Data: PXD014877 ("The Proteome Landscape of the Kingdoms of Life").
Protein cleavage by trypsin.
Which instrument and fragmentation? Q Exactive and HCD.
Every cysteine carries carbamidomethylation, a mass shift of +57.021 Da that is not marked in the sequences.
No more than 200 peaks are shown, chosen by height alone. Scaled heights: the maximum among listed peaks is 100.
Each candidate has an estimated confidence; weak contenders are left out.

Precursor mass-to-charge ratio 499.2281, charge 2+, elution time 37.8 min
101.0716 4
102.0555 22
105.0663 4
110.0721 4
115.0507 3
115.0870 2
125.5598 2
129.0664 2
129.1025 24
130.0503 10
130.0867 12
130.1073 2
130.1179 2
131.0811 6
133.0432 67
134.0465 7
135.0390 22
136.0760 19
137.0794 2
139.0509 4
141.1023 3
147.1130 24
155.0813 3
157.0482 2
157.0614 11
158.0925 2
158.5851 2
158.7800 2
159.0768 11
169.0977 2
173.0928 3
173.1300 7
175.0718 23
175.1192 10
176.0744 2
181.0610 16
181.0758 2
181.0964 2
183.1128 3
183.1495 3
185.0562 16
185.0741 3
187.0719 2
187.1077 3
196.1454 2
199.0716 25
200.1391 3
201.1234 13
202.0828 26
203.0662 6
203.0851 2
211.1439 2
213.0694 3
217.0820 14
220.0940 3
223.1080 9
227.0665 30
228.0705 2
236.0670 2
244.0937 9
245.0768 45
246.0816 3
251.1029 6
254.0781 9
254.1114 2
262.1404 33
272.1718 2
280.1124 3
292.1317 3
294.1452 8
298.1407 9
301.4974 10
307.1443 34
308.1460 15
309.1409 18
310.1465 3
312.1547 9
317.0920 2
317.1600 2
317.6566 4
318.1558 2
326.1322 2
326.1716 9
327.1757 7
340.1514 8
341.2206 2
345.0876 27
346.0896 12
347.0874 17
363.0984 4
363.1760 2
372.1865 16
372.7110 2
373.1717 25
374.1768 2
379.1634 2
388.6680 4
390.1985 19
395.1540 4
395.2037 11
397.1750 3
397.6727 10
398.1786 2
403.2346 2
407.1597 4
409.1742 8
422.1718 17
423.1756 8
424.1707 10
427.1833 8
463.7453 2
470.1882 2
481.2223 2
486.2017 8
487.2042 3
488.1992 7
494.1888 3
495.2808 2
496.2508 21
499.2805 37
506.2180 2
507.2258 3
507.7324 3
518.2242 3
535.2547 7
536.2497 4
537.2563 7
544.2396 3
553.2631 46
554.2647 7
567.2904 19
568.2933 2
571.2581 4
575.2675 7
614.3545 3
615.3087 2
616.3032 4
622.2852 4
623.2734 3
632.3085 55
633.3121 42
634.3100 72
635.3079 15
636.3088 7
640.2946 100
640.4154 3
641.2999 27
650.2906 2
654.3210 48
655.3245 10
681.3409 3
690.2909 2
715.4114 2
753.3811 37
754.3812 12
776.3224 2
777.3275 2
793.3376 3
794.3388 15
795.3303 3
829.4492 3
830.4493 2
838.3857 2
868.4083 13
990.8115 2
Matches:
#1 EDLSYQDK | confident
Modified residues: none | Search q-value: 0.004 | Protein match: Plastin-1 (PLS1, P19179) | Position in protein: 574-581 | Organism: Gallus gallus | Neutral mass: 996.442 Da
Identified fragments: 101.0716 [Q immonium]; 102.0555 [a1]; 129.1025 [y1-H2O]; 130.0867 [y1-NH3]; 130.1073 [y1-H2O isotope]; 136.0760 [Y immonium]; 137.0794 [Y immonium isotope]; 147.1130 [y1]; 217.0820 [a2]; 227.0665 [b2-H2O]; 228.0705 [b2-H2O isotope]; 245.0768 [b2]; 246.0816 [b2 isotope]; 262.1404 [y2]; 340.1514 [b3-H2O]; 372.1865 [y3-H2O]; 373.1717 [y3-NH3]; 374.1768 [y3-NH3 isotope]; 379.1634 [internal SYQ]; 390.1985 [y3]; 407.1597 [internal YQD]; 427.1833 [b4-H2O]; 494.1888 [internal SYQD]; 535.2547 [y4-H2O]; 553.2631 [y4]; 554.2647 [y4 isotope]; 622.2852 [y5-H2O]; 623.2734 [y5-NH3]; 640.2946 [y5]; 641.2999 [y5 isotope]; 753.3811 [y6]; 754.3812 [y6 isotope]; 868.4083 [y7]